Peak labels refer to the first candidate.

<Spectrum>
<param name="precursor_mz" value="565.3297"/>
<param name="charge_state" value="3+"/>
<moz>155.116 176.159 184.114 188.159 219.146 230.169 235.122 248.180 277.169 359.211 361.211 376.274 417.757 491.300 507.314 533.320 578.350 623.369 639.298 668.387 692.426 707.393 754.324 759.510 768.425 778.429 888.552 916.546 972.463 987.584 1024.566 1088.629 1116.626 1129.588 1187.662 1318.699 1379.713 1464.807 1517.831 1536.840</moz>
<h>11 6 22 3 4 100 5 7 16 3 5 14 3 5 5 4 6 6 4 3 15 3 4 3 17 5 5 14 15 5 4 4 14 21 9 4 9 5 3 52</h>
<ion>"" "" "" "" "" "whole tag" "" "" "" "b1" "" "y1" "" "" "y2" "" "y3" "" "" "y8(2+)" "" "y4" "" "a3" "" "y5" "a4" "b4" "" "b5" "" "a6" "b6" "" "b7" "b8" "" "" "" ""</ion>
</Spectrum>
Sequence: (tmt)-EK(tmt)AEAEAMK(tmt)
Match confidence: confident, 99%
PTMs: a TMT 6/10/11-plex tag on the N-terminus, a TMT 6/10/11-plex tag on K2 and a TMT 6/10/11-plex tag on K9 | Theoretical neutral mass: 1692.9689 Da | Explained intensity: 44% | Backbone bonds with an ion: 6 of 8 | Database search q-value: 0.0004 | Protein: 60S ribosomal protein L13 (NEMVEDRAFT_v1g242697, A7S405) | Position in protein: 201-209 | Organism: Nematostella vectensis

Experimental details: Material from Nematostella vectensis was analysed. Protein digestion was performed with trypsin. Data were collected on Q Exactive.